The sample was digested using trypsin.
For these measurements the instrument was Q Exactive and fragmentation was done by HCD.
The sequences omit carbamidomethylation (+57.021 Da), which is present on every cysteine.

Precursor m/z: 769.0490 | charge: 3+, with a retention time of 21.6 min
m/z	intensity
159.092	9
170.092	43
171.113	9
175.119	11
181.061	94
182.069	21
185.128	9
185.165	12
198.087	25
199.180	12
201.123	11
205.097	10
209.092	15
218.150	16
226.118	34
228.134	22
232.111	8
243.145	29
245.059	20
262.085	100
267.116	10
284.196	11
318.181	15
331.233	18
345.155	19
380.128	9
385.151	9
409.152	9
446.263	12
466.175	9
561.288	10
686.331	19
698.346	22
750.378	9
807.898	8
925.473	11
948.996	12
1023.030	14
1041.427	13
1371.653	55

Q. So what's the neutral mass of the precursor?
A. 2304.125 Da, calculated as (m/z − 1.00728) × 3.

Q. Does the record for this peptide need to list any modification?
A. Yes: oxidation on M2.

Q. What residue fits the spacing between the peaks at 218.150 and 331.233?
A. The gap comes to 113.083. The residue that fits is leucine or isoleucine (L/I), residue mass 113.084.

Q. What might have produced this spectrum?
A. {"NM[Oxidation]FGLLNKPGYENLHDDLAK": "high"}

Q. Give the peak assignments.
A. int GL 171.113, int LA 185.128, b2-CH4SO+ 198.087, y2-NH3+ 201.123, int FG 205.097, y2+ 218.150, int LN 228.134, int NK 243.145, b2-NH3+ 245.059, b2+ 262.085, int GLL 284.196, int FGL 318.181, y3+ 331.233, b3-CH4SO+ 345.155, b3+ 409.152, y4+ 446.263, b4+ 466.175, y5+ 561.288, y12++ 686.331, y6+ 698.346, y13++ 750.378, y8+ 925.473, y17++ 948.996, y12+ 1371.653

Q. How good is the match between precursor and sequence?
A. Theory gives m/z 769.0476; the error is then +1.9 ppm.

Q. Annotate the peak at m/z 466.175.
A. The peak at m/z 466.175 comes from b4+, that is, the first 4 residues (NMFG), charge 1+.

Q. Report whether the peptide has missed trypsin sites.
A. None were missed.